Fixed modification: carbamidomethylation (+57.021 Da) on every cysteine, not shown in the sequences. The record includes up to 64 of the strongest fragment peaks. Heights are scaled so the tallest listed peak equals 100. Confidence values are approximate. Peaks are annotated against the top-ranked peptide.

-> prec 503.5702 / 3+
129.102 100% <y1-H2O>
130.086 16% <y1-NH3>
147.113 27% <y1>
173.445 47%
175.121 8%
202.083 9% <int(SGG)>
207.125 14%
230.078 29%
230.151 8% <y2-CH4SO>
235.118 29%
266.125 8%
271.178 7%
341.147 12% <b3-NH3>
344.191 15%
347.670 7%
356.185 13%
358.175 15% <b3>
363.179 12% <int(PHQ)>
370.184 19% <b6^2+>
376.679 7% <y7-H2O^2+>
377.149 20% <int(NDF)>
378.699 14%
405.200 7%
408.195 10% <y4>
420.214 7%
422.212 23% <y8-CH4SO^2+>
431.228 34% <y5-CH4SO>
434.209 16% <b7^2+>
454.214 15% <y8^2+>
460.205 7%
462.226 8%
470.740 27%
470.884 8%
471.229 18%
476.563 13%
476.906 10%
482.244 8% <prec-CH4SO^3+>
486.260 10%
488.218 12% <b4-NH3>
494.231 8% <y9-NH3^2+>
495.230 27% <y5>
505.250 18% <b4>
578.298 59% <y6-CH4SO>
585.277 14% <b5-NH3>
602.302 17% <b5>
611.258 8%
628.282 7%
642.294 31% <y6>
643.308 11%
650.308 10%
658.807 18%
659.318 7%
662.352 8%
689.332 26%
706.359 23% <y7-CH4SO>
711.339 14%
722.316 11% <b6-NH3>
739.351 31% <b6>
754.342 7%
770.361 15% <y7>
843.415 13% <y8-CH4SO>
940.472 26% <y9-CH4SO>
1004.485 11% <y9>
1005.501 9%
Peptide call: KNDFPHQFSGGM[Oxidation]K (99%)
Modifications: oxidation on M12; Chemical formula: C66H97N19O20S; Calculated monoisotopic mass: 1507.6878 Da; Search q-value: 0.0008; From protein: ABC transporter, ATP-binding protein (oppD2, D5RBV0); Taxon: Fusobacterium nucleatum; Neutral mass: 1507.689 Da

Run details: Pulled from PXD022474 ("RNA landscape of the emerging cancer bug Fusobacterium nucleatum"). This sample is of Fusobacterium nucleatum subsp. nucleatum ATCC 23726 origin. Experimental condition: strain: ATCC 23726. Cleaved with trypsin. Fragmentation by HCD; spectra measured on Orbitrap Fusion.